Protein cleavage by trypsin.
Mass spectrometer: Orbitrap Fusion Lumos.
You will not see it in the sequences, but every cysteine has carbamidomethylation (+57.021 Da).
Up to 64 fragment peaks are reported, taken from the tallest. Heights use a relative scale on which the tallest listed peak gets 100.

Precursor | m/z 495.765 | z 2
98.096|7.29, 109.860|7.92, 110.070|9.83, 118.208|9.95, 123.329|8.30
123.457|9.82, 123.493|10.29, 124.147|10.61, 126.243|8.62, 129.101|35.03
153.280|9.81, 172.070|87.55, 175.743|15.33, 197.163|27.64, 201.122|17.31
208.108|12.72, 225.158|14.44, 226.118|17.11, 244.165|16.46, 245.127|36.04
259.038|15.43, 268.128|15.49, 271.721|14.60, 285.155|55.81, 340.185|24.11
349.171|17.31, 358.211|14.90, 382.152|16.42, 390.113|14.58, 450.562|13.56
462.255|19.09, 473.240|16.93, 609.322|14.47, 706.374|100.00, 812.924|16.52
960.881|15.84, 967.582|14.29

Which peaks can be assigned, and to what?
y6: 706.374
b2: 172.070
b3: 285.155
internal-PF: 245.127
y1-18: 129.101
y4: 462.255
y3: 349.171
internal-PFLD: 473.240
b3-17: 268.128
internal-IPF: 358.211
y5: 609.322

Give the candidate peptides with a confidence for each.
NGIPFLDSK
Chance of being right: 0.99
Competing matches: none

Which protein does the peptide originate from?
Alpha-2-macroglobulin domain protein (Fjoh_0415, A5FMW7), residues 1681 to 1689.

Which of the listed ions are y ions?
y3, y4, y5 and y6.

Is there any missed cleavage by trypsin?
There are none.